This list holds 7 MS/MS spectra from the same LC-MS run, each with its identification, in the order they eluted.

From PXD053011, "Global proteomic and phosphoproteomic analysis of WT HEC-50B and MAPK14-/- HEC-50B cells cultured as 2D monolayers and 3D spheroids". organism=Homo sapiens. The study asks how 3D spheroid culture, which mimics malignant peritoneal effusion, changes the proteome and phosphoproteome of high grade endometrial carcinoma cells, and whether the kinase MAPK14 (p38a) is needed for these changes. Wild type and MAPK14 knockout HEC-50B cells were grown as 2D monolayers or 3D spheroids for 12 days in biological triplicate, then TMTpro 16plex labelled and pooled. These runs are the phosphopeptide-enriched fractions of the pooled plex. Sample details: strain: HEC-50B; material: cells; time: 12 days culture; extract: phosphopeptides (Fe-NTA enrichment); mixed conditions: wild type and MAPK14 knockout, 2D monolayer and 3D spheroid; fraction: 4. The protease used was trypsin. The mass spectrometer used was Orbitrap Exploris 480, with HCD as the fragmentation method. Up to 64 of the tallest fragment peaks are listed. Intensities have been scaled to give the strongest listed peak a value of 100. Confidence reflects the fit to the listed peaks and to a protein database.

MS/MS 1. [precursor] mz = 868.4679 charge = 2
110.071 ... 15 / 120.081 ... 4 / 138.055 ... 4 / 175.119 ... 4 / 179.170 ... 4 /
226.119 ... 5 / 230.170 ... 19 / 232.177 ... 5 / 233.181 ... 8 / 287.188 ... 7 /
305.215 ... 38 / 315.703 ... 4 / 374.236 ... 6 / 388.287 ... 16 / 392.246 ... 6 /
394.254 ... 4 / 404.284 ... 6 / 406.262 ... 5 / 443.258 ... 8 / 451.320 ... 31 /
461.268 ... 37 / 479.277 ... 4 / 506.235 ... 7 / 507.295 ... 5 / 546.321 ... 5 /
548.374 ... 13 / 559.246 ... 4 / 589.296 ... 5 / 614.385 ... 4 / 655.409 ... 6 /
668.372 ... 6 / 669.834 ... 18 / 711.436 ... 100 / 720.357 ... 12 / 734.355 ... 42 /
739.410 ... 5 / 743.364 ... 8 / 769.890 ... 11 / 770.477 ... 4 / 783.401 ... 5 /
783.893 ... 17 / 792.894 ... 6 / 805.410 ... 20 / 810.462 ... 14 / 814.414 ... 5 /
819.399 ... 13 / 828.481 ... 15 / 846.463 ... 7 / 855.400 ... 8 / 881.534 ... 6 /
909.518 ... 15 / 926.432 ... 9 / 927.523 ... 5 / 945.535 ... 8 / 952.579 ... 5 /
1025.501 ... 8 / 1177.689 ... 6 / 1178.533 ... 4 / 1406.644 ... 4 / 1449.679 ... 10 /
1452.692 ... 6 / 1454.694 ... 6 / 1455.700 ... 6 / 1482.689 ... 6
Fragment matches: 451.320 y1, 614.385 y2, 711.436 y3, 881.534 y5, 952.579 y6, 1177.689 y8, 392.246 b1, 559.246 b2, 855.400 b5, 926.432 b6, 1025.501 b7, 461.268 b2-H3PO4, 927.523 b7-H3PO4, 305.215 intact tag
Putative peptide: (tmtpro)-SS(ph)PQAAVPYK(tmtpro)
How sure: 98%
Other contenders: none

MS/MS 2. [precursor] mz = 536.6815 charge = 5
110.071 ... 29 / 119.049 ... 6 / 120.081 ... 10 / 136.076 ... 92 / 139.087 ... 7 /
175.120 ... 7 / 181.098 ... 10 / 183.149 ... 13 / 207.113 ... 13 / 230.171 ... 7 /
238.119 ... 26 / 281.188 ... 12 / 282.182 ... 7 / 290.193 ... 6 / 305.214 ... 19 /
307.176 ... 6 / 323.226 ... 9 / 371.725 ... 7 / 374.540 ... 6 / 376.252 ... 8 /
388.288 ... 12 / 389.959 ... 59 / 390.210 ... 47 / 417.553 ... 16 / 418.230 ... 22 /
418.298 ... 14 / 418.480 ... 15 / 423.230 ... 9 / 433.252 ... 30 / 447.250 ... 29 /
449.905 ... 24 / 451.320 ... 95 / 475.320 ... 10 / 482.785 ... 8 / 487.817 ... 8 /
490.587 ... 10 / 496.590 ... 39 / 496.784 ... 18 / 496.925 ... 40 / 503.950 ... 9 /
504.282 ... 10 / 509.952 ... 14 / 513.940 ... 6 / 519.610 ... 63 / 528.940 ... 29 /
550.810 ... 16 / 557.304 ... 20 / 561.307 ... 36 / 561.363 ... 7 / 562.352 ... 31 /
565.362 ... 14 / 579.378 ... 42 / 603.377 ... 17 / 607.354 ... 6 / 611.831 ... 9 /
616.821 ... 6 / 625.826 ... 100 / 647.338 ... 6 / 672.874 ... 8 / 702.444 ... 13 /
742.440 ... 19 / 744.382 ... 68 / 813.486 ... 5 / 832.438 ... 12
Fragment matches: 451.320 y1, 579.378 y2, 290.193 y2^2+, 742.440 y3, 371.725 y3^2+, 813.486 y4, 418.298 b1, 447.250 b6^2+, 496.784 b7^2+, 561.307 b8^2+, 374.540 b8^3+, 625.826 b9^2+, 417.553 b9^3+, 449.905 b10^3+, 562.352 y2-NH3, 616.821 b9-H2O^2+, 744.382 b12-H3PO4^2+, 282.182 int PLA, 110.071 imm(H), 136.076 imm(Y), 305.214 intact tag
Putative peptide: (tmtpro)-IHGSGHVEEPAS(ph)PLAAYQK(tmtpro)
How sure: 99%
Other contenders: none

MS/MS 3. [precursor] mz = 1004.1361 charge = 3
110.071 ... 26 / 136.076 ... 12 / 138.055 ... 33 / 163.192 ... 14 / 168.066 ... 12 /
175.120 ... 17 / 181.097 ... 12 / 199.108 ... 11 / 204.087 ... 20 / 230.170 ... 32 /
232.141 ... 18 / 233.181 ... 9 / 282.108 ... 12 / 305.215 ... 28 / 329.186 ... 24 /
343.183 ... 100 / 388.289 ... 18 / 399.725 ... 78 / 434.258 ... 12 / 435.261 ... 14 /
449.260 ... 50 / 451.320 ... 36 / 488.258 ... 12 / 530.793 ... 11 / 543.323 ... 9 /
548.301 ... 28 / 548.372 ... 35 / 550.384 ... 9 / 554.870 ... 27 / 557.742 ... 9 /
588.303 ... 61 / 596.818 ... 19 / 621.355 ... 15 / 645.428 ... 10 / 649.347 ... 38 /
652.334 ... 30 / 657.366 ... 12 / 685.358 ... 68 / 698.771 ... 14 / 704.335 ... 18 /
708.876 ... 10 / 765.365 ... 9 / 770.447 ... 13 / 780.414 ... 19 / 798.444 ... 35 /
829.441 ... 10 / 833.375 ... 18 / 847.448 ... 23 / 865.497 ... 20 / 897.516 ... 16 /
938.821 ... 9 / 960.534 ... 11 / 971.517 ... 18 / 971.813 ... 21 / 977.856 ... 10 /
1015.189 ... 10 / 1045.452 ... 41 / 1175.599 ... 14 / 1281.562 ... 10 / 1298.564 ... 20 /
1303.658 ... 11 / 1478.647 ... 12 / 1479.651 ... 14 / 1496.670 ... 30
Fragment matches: 175.120 y1, 488.258 y4, 704.335 y6, 833.375 y7, 1045.452 y9, 698.771 y12^2+, 434.258 b1, 548.301 b3, 685.358 b4, 343.183 b4^2+, 798.444 b5, 399.725 b5^2+, 897.516 b6, 449.260 b6^2+, 530.793 b7^2+, 1175.599 b8, 588.303 b8^2+, 1303.658 b9, 652.334 b9^2+, 708.876 b10^2+, 557.742 y10-H3PO4^2+, 1298.564 y12-H3PO4, 1496.670 y14-H3PO4, 847.448 b13-H2O^2+, 657.366 a4, 770.447 a5, 181.097 int PT-H2O, 199.108 int PT, 110.071 imm(H), 136.076 imm(Y), 305.215 intact tag
Putative peptide: (tmtpro)-EGGHIVYDQLPTPSS(ph)PDESENQAR
How sure: 85%
Other contenders: another sequence or form, probability 15%

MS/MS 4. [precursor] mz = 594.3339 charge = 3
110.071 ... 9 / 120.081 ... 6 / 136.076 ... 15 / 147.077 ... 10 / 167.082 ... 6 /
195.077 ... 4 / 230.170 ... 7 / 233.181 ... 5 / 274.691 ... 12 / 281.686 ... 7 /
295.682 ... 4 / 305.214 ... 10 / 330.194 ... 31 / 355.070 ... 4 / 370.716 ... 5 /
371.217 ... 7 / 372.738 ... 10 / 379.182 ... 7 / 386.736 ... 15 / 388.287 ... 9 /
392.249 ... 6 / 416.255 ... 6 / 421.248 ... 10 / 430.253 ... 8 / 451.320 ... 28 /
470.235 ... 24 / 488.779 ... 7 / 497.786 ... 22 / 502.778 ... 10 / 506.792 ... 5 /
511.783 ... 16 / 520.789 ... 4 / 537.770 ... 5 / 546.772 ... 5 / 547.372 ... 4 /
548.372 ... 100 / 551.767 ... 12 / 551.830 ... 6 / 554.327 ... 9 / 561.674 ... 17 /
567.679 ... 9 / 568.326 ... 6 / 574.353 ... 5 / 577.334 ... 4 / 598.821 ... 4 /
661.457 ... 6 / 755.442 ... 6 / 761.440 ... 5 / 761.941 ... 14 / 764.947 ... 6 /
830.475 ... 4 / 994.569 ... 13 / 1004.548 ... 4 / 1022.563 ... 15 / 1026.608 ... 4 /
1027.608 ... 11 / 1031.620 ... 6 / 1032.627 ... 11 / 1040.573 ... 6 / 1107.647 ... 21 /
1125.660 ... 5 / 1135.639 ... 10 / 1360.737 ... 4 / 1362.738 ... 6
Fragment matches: 451.320 y1, 548.372 y2, 274.691 y2^2+, 661.457 y3, 295.682 b2^2+, 379.182 b3^2+, 330.194 b3-H3PO4^2+, 386.736 b4-H3PO4^2+, 430.253 b5-H3PO4^2+, 470.235 b5-H2O^2+, 1022.563 b6-H3PO4, 511.783 b6-H3PO4^2+, 551.767 b6-H2O^2+, 1135.639 b7-H3PO4, 568.326 b7-H3PO4^2+, 561.674 precursor-H3PO4^3+, 136.076 imm(Y), 305.214 intact tag
Putative peptide: (tmtpro)-RES(ph)LSYIPK(tmtpro)
How sure: 99%
Other contenders: none

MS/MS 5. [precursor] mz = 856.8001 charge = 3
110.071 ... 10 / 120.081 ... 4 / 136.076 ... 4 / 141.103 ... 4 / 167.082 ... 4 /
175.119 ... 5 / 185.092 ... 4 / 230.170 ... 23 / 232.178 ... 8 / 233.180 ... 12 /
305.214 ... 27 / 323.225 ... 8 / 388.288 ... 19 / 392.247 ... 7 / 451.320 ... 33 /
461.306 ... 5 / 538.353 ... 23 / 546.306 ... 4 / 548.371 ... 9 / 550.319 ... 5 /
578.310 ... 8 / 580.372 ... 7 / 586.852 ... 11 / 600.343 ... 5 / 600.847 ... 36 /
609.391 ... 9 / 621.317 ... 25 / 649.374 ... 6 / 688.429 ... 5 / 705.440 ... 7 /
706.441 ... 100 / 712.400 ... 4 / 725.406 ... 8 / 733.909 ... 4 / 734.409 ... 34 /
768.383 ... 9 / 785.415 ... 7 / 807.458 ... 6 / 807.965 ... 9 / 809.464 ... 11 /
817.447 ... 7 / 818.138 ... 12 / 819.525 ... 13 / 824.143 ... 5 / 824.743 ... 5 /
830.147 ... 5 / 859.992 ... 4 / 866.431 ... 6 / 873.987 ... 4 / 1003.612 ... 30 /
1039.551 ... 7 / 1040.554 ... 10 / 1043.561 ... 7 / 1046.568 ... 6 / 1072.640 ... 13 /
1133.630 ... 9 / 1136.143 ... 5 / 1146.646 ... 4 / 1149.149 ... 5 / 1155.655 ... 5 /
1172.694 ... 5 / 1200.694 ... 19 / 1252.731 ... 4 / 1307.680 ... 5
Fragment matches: 451.320 y1, 538.353 y2, 609.391 y3, 706.441 y4, 819.525 y5, 1003.612 y7, 392.247 b1, 621.317 b4, 768.383 b5, 1200.694 b6, 600.847 b6^2+, 649.374 b7^2+, 688.429 y4-H2O, 1072.640 y8-H3PO4, 734.409 b9-H3PO4^2+, 866.431 b11-H2O^2+, 1172.694 a6, 824.143 precursor-H3PO4^3+, 167.082 int PS-H2O, 185.092 int PS, 120.081 imm(F), 305.214 intact tag
Putative peptide: (tmtpro)-SGGDFK(tmtpro)PTS(ph)PSLPASK(tmtpro)
How sure: 95%
Other contenders: none

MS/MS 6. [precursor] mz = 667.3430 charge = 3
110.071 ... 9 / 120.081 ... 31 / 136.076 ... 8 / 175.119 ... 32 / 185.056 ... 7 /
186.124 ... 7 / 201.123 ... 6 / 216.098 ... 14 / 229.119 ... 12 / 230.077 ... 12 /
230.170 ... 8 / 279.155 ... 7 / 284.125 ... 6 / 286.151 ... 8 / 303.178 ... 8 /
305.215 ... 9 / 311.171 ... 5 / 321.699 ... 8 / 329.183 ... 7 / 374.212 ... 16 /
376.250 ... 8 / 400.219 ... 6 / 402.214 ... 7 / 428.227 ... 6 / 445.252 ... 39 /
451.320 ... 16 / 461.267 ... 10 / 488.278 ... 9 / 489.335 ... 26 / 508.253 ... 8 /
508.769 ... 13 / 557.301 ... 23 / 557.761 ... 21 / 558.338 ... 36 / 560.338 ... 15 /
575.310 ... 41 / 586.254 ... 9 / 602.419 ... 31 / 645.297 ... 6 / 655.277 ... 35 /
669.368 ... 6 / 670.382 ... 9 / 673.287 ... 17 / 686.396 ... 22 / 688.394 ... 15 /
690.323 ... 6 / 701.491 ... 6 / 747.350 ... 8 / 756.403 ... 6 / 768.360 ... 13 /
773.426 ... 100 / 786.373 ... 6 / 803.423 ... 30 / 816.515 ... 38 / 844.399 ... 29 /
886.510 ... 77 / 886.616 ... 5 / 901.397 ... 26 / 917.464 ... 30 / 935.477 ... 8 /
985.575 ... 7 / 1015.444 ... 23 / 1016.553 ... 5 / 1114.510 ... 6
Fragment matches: 175.119 y1, 303.178 y2, 374.212 y3, 445.252 y4, 558.338 y5, 686.396 y6, 773.426 y7, 886.510 y8, 985.575 y9, 586.254 b3, 673.287 b4, 786.373 b5, 901.397 b6, 1015.444 b7, 1114.510 b8, 286.151 y2-NH3, 428.227 y4-NH3, 669.368 y6-NH3, 756.403 y7-NH3, 488.278 b3-H3PO4, 575.310 b4-H3PO4, 655.277 b4-H2O, 688.394 b5-H3PO4, 768.360 b5-H2O, 803.423 b6-H3PO4, 917.464 b7-H3PO4, 645.297 a4, 201.123 int SI, 216.098 int SQ, 229.119 int ID, 230.077 int DN, 311.171 int LSQ-H2O, 329.183 int LSQ, 400.219 int SQIA, 305.215 intact tag
Putative peptide: (tmtpro)-S(ph)GGSIDNVLSQIAAQR
How sure: 99%
Other contenders: none

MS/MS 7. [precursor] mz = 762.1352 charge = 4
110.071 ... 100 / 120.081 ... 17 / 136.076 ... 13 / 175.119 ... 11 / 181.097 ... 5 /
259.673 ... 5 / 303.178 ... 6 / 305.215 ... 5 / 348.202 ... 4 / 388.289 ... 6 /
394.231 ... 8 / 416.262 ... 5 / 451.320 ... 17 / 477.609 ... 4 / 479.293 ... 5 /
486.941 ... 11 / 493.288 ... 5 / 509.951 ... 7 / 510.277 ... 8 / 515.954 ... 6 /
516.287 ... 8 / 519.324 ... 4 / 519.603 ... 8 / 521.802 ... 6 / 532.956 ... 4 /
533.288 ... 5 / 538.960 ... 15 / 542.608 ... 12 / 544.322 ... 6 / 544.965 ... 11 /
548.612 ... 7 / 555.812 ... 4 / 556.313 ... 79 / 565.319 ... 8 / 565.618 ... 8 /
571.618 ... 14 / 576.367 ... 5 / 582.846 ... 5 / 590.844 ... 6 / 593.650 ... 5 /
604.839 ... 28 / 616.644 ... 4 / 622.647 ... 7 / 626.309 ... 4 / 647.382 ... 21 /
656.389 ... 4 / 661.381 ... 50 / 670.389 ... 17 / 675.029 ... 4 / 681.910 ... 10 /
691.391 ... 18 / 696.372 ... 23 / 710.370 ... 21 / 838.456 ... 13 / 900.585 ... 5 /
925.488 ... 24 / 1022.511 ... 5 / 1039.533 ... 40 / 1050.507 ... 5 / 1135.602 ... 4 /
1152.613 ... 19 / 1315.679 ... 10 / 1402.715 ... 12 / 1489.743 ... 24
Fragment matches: 175.119 y1, 303.178 y2, 416.262 y3, 544.322 y4, 691.391 y5, 838.456 y6, 925.488 y7, 1039.533 y8, 1152.613 y9, 1315.679 y10, 1402.715 y11, 1489.743 y12, 259.673 b2^2+, 493.288 b6^2+, 521.802 b7^2+, 710.370 b10^2+, 519.603 b11^3+, 548.612 b12^3+, 1022.511 y8-NH3, 556.313 b8-H3PO4^2+, 604.839 b9-H3PO4^2+, 661.381 b10-H3PO4^2+, 348.202 int PLH, 110.071 imm(H), 120.081 imm(F), 136.076 imm(Y), 305.215 intact tag
Putative peptide: (tmtpro)-GRPEQLGS(ph)PLHSSYLNSFFQLQR
How sure: 95%
Other contenders: none